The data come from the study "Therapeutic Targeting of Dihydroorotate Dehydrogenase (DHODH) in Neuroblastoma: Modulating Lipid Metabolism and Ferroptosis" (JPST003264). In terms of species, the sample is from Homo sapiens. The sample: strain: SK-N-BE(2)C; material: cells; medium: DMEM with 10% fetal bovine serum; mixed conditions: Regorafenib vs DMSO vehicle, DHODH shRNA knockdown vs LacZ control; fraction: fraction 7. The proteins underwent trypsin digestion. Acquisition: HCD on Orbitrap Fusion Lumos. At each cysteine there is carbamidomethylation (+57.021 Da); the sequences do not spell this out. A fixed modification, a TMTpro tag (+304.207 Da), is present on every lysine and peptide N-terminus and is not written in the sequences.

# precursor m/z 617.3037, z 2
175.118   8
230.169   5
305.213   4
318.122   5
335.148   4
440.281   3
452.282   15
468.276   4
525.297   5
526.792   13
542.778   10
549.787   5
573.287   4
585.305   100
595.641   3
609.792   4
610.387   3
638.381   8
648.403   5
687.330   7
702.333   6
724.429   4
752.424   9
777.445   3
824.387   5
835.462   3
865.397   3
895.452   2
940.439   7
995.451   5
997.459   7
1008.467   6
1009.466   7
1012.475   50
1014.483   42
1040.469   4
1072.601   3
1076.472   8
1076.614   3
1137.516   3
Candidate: YGLNM(+15.99)CR
Assignment confidence: 0.90
Could also be: none found
Modifications: oxidation on M5; Molecular formula: C45[13C]7H85N13[15N]2O15S2; Calculated monoisotopic mass: 1232.5967 Da; Share of listed intensity explained: 42%; Bond coverage: 6 of 6; Protein: Small ribosomal subunit protein uS14 (RPS29, P62273); Organism: Homo sapiens; Order taken from the database: none
What each peak is:
- 585.31: parent-CH4SO++
- 752.42: b4
- 638.38: b3
- 175.12: y1
- 702.33: y6-CH4SO
- 318.12: y2-NH3
- 525.30: b2
- 468.28: b1
- 305.21: intact tag
- 724.43: a4
- 335.15: y2
- 835.46: b5-CH4SO
- 440.28: a1
- 610.39: a3